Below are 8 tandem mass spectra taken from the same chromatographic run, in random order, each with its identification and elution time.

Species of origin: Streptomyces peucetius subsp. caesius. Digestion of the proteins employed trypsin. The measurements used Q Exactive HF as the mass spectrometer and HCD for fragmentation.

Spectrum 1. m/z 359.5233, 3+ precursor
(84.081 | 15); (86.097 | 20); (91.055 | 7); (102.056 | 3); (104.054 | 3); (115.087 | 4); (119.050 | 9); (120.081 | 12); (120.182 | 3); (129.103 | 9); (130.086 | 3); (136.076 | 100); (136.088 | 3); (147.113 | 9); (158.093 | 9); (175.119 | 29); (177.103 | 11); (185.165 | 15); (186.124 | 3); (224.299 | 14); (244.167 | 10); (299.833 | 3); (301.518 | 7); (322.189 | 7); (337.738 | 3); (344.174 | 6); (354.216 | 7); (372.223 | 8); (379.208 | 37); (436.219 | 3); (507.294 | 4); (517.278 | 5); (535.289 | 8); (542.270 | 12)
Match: KGVSYYGFR (0.99)
Peak assignments:
imm. K-NH3: 84.081
imm. F: 120.081
imm. Y: 136.076
y1-NH3: 158.093
y1: 175.119
b2: 186.124
y2: 322.189
b4-H2O: 354.216
b4: 372.223
y3: 379.208
a5: 507.294
b5-H2O: 517.278
b5: 535.289
y4: 542.270
Eluted at 31.4 min

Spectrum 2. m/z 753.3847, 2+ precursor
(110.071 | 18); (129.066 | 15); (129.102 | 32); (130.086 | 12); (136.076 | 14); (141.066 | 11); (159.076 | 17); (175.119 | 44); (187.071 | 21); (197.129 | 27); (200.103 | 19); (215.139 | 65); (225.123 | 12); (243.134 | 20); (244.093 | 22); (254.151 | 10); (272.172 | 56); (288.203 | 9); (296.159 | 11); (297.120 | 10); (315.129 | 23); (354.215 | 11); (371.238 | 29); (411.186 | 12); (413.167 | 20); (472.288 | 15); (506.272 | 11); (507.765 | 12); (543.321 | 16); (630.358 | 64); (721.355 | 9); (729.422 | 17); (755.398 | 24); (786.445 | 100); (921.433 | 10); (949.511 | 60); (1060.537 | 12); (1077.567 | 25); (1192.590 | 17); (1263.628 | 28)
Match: EIADQYGVSATPVR (0.99)
Peak assignments:
imm. Y: 136.076
internal SA-H2O: 141.066
internal SA: 159.076
y1: 175.119
internal AD: 187.071
internal PV: 197.129
a2: 215.139
b2-H2O: 225.123
b2: 243.134
internal DQ: 244.093
b3-H2O: 296.159
internal ADQ: 315.129
y3-NH3: 354.215
y3: 371.238
b4-H2O: 411.186
y4: 472.288
y5: 543.321
y6: 630.358
y7: 729.422
y8: 786.445
y9: 949.511
y10-NH3: 1060.537
y10: 1077.567
y11: 1192.590
y12: 1263.628
Eluted at 34.9 min

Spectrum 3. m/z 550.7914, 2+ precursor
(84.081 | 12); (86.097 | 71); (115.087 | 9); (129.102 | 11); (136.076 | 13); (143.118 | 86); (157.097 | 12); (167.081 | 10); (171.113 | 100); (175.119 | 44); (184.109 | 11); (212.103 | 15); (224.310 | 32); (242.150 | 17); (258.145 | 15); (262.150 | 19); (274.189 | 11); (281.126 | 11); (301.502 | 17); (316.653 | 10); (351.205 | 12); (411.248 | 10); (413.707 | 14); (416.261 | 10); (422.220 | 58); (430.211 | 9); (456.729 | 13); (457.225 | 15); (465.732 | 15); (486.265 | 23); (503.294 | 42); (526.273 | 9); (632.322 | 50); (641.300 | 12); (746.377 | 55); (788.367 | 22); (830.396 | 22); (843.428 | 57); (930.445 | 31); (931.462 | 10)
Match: GLSPNESLQR (0.99)
Peak assignments:
imm. L/I: 86.097
a2: 143.118
b2: 171.113
y1: 175.119
internal PN-CO: 184.109
internal PN: 212.103
internal LQ: 242.150
b3: 258.145
y7-NH3 2+: 413.707
y3: 416.261
y7 2+: 422.220
y8-H2O 2+: 456.729
y8-NH3 2+: 457.225
y8 2+: 465.732
y4-NH3: 486.265
y4: 503.294
y6: 746.377
y7: 843.428
Eluted at 26.2 min

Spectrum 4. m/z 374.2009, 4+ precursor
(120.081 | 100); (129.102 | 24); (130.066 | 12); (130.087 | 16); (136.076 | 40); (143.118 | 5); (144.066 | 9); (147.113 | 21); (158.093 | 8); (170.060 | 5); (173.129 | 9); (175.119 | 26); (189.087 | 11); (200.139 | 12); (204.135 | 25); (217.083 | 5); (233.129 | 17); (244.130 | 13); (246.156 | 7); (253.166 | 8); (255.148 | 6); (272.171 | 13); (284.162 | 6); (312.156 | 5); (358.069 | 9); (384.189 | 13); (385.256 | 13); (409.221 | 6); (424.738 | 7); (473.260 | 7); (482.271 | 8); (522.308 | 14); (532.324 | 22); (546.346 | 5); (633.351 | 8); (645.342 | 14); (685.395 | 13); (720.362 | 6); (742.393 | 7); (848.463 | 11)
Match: KDGTFPYLRPDGK (0.99)
Peak assignments:
imm. F: 120.081
y1-H2O: 129.102
y1-NH3: 130.087
imm. Y: 136.076
y1: 147.113
y2: 204.135
b2: 244.130
b4-H2O: 384.189
y7 2+: 424.738
y8 2+: 473.260
internal LRPD: 482.271
y6: 685.395
internal PYLRPD: 742.393
y7: 848.463
Eluted at 33.8 min

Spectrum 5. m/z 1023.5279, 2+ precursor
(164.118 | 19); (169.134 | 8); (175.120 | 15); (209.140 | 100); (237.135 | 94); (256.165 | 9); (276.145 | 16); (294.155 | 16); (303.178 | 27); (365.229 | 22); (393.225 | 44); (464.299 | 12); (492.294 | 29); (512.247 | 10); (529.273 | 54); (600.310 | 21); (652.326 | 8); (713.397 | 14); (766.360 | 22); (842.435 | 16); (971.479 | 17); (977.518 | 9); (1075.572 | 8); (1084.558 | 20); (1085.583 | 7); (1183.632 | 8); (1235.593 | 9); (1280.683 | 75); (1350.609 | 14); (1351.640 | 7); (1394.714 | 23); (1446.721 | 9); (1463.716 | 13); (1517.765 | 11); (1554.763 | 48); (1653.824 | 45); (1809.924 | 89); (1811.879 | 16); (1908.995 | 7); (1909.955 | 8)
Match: HVGVVC(cam)NPVLEELAPEQR (0.99)
Peak assignments:
y1: 175.120
a2: 209.140
b2: 237.135
internal VGV: 256.165
b3-H2O: 276.145
b3: 294.155
y2: 303.178
a4: 365.229
b4: 393.225
a5: 464.299
b5: 492.294
y4-NH3: 512.247
y4: 529.273
y5: 600.310
b6: 652.326
y6: 713.397
b7: 766.360
y7: 842.435
y8: 971.479
b10: 1075.572
y9: 1084.558
y10: 1183.632
y11: 1280.683
y12: 1394.714
b13: 1446.721
b14: 1517.765
y13: 1554.763
y14: 1653.824
y16: 1809.924
y17: 1908.995
Eluted at 50.5 min

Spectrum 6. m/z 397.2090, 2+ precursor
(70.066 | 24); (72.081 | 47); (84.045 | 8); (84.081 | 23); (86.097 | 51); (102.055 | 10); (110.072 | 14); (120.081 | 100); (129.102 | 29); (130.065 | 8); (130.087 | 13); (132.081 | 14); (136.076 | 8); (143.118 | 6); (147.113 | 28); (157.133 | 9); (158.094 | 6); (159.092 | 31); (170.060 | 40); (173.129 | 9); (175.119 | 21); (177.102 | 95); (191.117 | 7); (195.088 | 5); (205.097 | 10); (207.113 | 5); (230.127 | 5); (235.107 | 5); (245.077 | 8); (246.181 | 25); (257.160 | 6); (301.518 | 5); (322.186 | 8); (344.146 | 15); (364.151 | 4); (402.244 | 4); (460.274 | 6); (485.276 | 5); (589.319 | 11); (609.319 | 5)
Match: GFEDVVK (0.95)
Peak assignments:
imm. V: 72.081
imm. E-H2O: 84.045
imm. K-NH3: 84.081
imm. E: 102.055
imm. F: 120.081
y1-H2O: 129.102
y1-NH3: 130.087
y1: 147.113
a2: 177.102
b2: 205.097
internal ED: 245.077
y2: 246.181
internal EDV: 344.146
y4: 460.274
y5: 589.319
Eluted at 32.3 min

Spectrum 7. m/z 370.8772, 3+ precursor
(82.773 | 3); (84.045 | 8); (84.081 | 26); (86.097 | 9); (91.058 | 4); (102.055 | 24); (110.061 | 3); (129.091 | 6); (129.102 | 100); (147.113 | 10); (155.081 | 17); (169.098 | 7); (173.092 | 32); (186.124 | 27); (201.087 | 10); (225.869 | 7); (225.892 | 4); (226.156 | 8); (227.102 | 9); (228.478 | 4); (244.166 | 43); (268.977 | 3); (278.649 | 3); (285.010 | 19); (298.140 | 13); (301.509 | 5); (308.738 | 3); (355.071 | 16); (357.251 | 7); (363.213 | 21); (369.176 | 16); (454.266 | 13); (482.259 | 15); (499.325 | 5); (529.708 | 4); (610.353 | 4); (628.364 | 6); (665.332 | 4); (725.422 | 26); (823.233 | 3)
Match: AEGKPEAALPK (0.99)
Peak assignments:
imm. E-H2O: 84.045
imm. K-NH3: 84.081
imm. L/I: 86.097
imm. E: 102.055
y1-H2O: 129.102
y1: 147.113
a2: 173.092
b2: 201.087
y2-H2O: 226.156
y2: 244.166
b6-NH3 2+: 298.140
y3: 357.251
y7 2+: 363.213
b4-NH3: 369.176
internal PEAAL: 482.259
y5: 499.325
y6-H2O: 610.353
y6: 628.364
b7-H2O: 665.332
y7: 725.422
Eluted at 22.0 min

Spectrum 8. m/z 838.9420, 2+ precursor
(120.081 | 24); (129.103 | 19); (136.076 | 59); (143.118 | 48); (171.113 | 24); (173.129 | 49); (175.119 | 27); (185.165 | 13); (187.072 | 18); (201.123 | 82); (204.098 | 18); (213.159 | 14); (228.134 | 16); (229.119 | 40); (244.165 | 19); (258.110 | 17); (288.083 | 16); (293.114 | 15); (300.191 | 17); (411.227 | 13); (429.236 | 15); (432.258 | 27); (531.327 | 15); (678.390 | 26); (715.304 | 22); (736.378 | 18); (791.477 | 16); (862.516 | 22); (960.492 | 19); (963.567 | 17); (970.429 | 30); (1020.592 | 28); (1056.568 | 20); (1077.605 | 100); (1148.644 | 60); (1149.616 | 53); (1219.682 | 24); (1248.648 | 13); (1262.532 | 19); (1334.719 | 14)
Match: AVGDDAAGGTALFVGTVR (0.90)
Peak assignments:
imm. F: 120.081
a2: 143.118
b2: 171.113
internal TV-CO: 173.129
y1: 175.119
internal DA: 187.072
internal TV: 201.123
b3: 228.134
internal DAA: 258.110
internal GDD: 288.083
y4: 432.258
y5: 531.327
y6: 678.390
y7: 791.477
y8: 862.516
y9: 963.567
y10: 1020.592
y11: 1077.605
y12: 1148.644
y13: 1219.682
y14: 1334.719
Eluted at 48.0 min